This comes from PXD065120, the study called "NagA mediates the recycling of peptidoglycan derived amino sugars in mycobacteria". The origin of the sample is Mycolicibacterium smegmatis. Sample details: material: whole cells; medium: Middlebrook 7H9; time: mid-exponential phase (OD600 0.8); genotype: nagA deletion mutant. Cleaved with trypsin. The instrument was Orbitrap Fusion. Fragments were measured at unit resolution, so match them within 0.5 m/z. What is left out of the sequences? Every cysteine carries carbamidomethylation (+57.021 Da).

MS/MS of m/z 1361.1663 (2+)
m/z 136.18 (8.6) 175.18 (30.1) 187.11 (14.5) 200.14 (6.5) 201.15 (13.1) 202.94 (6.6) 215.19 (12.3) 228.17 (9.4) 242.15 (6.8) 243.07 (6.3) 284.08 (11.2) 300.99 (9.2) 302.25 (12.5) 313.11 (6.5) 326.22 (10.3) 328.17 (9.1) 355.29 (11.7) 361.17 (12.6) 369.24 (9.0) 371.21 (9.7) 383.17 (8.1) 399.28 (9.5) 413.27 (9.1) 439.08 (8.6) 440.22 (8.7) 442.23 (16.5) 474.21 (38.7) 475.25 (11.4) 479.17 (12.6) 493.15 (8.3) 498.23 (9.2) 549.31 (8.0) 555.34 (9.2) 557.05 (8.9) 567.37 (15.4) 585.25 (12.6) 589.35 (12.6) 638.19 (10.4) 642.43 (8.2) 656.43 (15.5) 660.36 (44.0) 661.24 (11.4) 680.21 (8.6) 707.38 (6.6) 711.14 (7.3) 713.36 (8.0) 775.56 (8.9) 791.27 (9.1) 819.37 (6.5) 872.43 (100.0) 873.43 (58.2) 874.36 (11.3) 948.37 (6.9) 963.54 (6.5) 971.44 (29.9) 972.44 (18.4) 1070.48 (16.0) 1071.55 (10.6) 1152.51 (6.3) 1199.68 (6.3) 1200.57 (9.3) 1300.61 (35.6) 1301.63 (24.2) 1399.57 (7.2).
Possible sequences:
1. TLSATEAYEWGLVTEVVPDADLADR (99%)
Elemental formula: C120H185N29O43
Theoretical neutral mass: 2720.3181 Da
Error: -0.0 ppm
Explained intensity: 63%
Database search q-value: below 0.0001
Order not fixed by the main ion series: T1-L2, A4-W10, G11-L12, P18-D19, D21-L22, A23-D24
Peak identities:
m/z 136.18 (8.6)[Imm-Y] 175.18 (30.1)[y1] 187.11 (14.5)[a2] 200.14 (6.5)[?] 201.15 (13.1)[?] 202.94 (6.6)[?] 215.19 (12.3)[b2] 228.17 (9.4)[?] 242.15 (6.8)[?] 243.07 (6.3)[?] 284.08 (11.2)[b3-H2O] 300.99 (9.2)[?] 302.25 (12.5)[b3] 313.11 (6.5)[?] 326.22 (10.3)[?] 328.17 (9.1)[?] 355.29 (11.7)[b4-H2O] 361.17 (12.6)[y3] 369.24 (9.0)[?] 371.21 (9.7)[?] 383.17 (8.1)[?] 399.28 (9.5)[?] 413.27 (9.1)[?] 439.08 (8.6)[?] 440.22 (8.7)[?] 442.23 (16.5)[?] 474.21 (38.7)[b5 or y4] 475.25 (11.4)[?] 479.17 (12.6)[?] 493.15 (8.3)[?] 498.23 (9.2)[?] 549.31 (8.0)[?] 555.34 (9.2)[?] 557.05 (8.9)[?] 567.37 (15.4)[?] 585.25 (12.6)[b6-H2O] 589.35 (12.6)[y5] 638.19 (10.4)[?] 642.43 (8.2)[?] 656.43 (15.5)[b7-H2O] 660.36 (44.0)[y6] 661.24 (11.4)[y6 M+1] 680.21 (8.6)[?] 707.38 (6.6)[?] 711.14 (7.3)[?] 713.36 (8.0)[?] 775.56 (8.9)[?] 791.27 (9.1)[?] 819.37 (6.5)[b8-H2O] 872.43 (100.0)[y8] 873.43 (58.2)[y8 M+1] 874.36 (11.3)[?] 948.37 (6.9)[b9-H2O] 963.54 (6.5)[?] 971.44 (29.9)[y9] 972.44 (18.4)[y9 M+1] 1070.48 (16.0)[y10] 1071.55 (10.6)[y10 M+1] 1152.51 (6.3)[b10] 1199.68 (6.3)[y11] 1200.57 (9.3)[?] 1300.61 (35.6)[y12] 1301.63 (24.2)[y12 M+1] 1399.57 (7.2)[y13].